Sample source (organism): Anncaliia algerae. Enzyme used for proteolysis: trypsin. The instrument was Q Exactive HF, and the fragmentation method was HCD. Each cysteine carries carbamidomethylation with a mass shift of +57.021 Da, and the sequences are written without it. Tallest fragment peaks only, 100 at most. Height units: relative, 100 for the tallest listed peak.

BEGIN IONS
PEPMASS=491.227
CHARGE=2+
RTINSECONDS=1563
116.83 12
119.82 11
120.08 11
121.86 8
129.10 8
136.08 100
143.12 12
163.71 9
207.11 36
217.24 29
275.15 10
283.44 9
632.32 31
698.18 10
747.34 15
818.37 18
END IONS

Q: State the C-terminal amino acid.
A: Arginine, R.

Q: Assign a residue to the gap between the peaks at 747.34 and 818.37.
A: The match is alanine (A): gap 71.03, residue mass 71.04.

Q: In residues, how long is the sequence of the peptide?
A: 7 amino acid residues.

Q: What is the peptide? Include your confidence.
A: YADFYFR
P(correct): 0.98

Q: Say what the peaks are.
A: imm(F) = 120.08; imm(Y) = 136.08; a2 = 207.11; y4 = 632.32; y5 = 747.34; y6 = 818.37

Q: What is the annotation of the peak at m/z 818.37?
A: The signal at m/z 818.37 corresponds to y6, namely the last 6 residues (ADFYFR), charge 1+.

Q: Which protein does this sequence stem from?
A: Eukaryotic translation initiation factor 4E (H312_03204, A0A059EWW8), residues 164 to 170.

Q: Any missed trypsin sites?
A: No site was missed.